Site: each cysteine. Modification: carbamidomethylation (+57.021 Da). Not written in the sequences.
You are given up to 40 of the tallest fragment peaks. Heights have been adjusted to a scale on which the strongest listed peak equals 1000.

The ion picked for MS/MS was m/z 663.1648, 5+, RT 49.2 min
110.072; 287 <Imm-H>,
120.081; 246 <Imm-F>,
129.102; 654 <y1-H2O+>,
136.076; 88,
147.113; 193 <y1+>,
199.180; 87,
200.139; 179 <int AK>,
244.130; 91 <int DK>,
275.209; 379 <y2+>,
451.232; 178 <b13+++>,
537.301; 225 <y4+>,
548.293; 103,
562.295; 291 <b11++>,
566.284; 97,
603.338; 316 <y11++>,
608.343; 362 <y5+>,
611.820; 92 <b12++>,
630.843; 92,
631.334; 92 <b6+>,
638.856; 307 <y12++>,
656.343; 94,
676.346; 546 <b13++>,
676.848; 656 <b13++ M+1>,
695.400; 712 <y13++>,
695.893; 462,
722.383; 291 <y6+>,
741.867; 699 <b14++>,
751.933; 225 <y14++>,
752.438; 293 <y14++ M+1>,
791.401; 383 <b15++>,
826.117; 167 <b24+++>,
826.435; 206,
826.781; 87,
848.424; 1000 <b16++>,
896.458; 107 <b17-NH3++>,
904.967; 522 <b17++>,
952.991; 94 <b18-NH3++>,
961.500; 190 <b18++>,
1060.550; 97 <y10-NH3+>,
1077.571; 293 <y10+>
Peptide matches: {"TALHHAALNGHVEMVNLLLAKGANINAFDKK isolated at M+1": "90%"}
Modifications: none; Elemental formula: C147H240N44O41S; Matched intensity: 89%; Cleavages seen: 18 of 30; From protein: Serine/threonine-protein phosphatase 6 regulatory ankyrin repeat subunit B (ANKRD44, Q8N8A2); Position in protein: 142-172; Stretches of unproven order: T1-A6, A7-H11, G22-N24, F28-D29

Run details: Source organism: Homo sapiens. Proteolysis: trypsin. The fragmentation method was HCD.